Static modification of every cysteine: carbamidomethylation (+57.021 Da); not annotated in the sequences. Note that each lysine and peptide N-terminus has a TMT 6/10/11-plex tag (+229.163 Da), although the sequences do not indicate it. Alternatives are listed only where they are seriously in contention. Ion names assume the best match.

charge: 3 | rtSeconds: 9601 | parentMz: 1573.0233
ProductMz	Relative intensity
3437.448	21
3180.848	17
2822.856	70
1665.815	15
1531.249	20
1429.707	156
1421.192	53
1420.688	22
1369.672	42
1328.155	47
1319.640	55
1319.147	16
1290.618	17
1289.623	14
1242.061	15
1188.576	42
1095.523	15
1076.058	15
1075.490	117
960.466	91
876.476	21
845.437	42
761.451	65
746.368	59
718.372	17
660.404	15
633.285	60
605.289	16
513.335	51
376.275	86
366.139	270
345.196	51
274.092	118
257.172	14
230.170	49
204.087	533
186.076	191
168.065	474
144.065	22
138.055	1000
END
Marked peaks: ox HexNAc fragment (138.055) | ox HexNAc (204.087) | ox HexNAc-2H2O (168.065) | ox HexHexNAc (366.139) | ox HexNAc-H2O (186.076) | Y1 2+ (1429.707) | b7 (1075.490) | b6 (960.466) | y1 (376.275) | y4 (761.451) | b3 (633.285) | b4 (746.368) | b1 (345.196) | y2 (513.335) | cleaved tag (230.170) | Y0 2+ (1328.155) | b5 (845.437) | b8 (1188.576) | ox HexNAc fragment (144.065) | y5 (876.476) | Y2 2+ (1531.249) | b9 isotope (1290.618) | a4 (718.372) | a3 (605.289) | y3 (660.404) | b9 (1289.623) | y2 2+ (257.172)
Peptide candidates:
1) DQCIVDDITYNVNDTFHK with an N-glycan of about 2061 Da, composition not settled, taking the precursor as the M+1 isotope peak [90%]

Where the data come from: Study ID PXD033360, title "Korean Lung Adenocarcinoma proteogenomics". Species of origin: Homo sapiens. Sample conditions: material: lung tissue; clinical group: never-smoker lung adenocarcinoma without EGFR or ALK alteration; extract: tryptic peptides, high-pH reversed-phase fraction, global proteome; fraction: 19. Digestion: trypsin. Instrument: Q Exactive, HCD.